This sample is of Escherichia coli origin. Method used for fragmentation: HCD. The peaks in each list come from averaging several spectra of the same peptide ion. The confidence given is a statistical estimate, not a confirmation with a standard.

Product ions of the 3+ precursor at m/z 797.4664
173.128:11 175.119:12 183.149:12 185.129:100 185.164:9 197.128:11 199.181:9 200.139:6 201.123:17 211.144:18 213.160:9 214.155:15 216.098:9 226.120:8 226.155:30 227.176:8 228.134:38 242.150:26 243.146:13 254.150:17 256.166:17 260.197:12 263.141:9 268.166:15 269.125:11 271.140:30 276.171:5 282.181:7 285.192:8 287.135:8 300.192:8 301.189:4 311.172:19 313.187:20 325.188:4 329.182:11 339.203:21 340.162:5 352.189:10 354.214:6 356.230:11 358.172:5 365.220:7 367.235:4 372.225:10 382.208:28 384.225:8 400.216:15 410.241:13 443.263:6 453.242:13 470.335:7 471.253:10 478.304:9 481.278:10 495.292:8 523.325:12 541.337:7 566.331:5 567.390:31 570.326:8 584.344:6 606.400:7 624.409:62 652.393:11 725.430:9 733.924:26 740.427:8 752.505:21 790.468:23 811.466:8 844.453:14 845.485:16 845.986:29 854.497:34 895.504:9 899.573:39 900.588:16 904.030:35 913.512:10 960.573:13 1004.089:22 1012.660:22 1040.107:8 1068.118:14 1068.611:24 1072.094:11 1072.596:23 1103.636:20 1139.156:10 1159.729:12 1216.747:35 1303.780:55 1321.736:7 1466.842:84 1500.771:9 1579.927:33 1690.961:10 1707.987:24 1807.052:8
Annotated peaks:
internal SL-CO: 173.128
internal PL-CO: 183.149
b2: 185.129
internal LV-CO: 185.164
internal LI-CO: 199.181
internal VQ-CO: 200.139
internal SL: 201.123
internal PL: 211.144
internal LV: 213.160
internal QI-CO: 214.155
internal GAS: 216.098
internal LI: 227.176
internal VQ: 228.134
internal QI: 242.150
b3: 256.166
y2: 260.197
internal AAGA: 271.140
internal FK: 276.171
internal SLV-H2O: 282.181
a4: 285.192
internal AGAS: 287.135
internal SLV: 300.192
b4: 313.187
internal GASL: 329.182
a5: 356.230
internal GPPL: 365.220
b5: 384.225
a6: 443.263
b6-H2O: 453.242
y4: 470.335
b6: 471.253
b7-H2O: 566.331
y5: 567.390
b7: 584.344
y6: 624.409
y12++: 652.393
y13++: 733.924
y7: 752.505
y14++: 790.468
b9: 811.466
y15-H2O++: 845.485
y15-NH3++: 845.986
y15++: 854.497
y8: 899.573
y8 isotope: 900.588
y16++: 904.030
y17++: 960.573
y18++: 1004.089
y9: 1012.660
y20++: 1068.118
y20++ isotope: 1068.611
y21++: 1103.636
y22++: 1139.156
y10: 1159.729
y11: 1216.747
y12: 1303.780
y13: 1466.842
y14: 1579.927
y15-NH3: 1690.961
y15: 1707.987
y16: 1807.052
Interpretation: IAAGASLVQIYSGFIFKGPPLIK, firm, 99%
Elemental formula: C116H184N26O28
Monoisotopic mass: 2389.3773 Da
Bonds covered: 20 of 22
From protein: Dihydroorotate dehydrogenase (quinone) (pyrD, P0A7E1)